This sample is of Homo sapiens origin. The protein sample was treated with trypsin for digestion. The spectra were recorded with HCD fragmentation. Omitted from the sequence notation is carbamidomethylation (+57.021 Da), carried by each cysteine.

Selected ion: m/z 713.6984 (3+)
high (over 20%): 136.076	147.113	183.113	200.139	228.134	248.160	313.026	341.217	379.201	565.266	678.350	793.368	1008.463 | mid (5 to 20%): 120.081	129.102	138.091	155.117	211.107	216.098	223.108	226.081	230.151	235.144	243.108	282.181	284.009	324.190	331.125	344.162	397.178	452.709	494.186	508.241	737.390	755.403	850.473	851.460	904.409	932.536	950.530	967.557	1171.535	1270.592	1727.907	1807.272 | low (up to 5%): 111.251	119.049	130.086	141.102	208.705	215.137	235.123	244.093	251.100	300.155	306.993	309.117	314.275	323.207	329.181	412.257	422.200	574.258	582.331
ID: NLLANQTLVYSQDLGEMTK selected as M+1 (confidence 0.90)
PTMs: none
Monoisotopic mass: 2137.0725 Da
Explained intensity: 77%
Protein match: Outer kinetochore KNL1 complex subunit KNL1 (KNL1, Q8NG31)
Taxon: Homo sapiens
Order not fixed by the main ion series: N1-L2, N5-T7, S11-Q12
Marked peaks:
y1-18: 129.102
y1-17: 130.086
Imm-Y: 136.076
y1: 147.113
a2: 200.139
b2-17: 211.107
int(TL): 215.137
int(SQ): 216.098
b2: 228.134
y2-18: 230.151
int(NQ): 243.108
int(QD): 244.093
y2: 248.160
int(LGE): 300.155
b3-18: 323.207
b3-17: 324.190
int(SQD): 331.125
b3: 341.217
y3: 379.201
b4: 412.257
y8-17(2+): 452.709
int(YSQD): 494.186
y4: 508.241
y5: 565.266
y6: 678.350
b7-18: 737.390
b7: 755.403
y7: 793.368
b8-18: 850.473
b8-17: 851.460
y8-17: 904.409
b9-17: 950.530
b9: 967.557
y9: 1008.463
y10: 1171.535
y11: 1270.592